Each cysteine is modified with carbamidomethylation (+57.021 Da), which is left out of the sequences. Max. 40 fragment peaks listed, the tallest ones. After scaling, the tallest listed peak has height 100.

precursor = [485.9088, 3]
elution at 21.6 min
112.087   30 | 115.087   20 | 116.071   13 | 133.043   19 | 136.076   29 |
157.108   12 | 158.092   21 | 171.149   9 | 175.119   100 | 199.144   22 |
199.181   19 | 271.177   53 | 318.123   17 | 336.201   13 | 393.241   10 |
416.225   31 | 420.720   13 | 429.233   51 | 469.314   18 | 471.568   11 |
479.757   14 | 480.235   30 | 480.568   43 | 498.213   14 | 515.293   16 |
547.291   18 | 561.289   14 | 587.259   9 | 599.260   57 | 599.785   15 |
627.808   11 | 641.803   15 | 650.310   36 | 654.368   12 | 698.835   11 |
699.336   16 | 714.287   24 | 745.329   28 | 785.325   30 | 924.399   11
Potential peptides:
* RTASVRADTYCR	very high
Elemental formula: C58H98N22O20S; Calculated monoisotopic mass: 1454.7048 Da; Mass error: -0.2 ppm; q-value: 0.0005; Stretches of unproven order: A3-S4
Explained peaks: y1 175.119, y4 599.260, b8^2 429.233, parent-NH3^3 13C 480.568, y11^2 650.310, b4 416.225, y6 785.325, parent-NH3^3 480.235, R-NH3 immonium 112.087, Y immonium 136.076, y5 714.287, y1-NH3 158.092, C(cam) immonium 133.043, y2-NH3 318.123, b5 515.293, y10^2 599.785, b9^2 479.757, b10^2 561.289, y3 498.213, b8-NH3^2 420.720, b6^2 336.201, b6-NH3 654.368, y1-H2O 157.108, y7-NH3 924.399

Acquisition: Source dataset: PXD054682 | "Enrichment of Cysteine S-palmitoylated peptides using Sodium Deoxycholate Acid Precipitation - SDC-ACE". Species listed for the study: Acyrthosiphon pisum and Mus musculus. Conditions of this sample: material: tissue membrane protein fraction (pooled TMT mix of six tissues); tmt channels: kidney, heart, brain, liver, brown adipose tissue, white adipose tissue (2 replicates each), tissue mixture; extract: SDC-ACE enriched de-palmitoylated peptides; method: TMTpro labelling, high pH RP fractionation, Orbitrap Exploris 480, HCD; fraction: high pH fraction 03. Proteolysis: trypsin. Acquired with HCD fragmentation.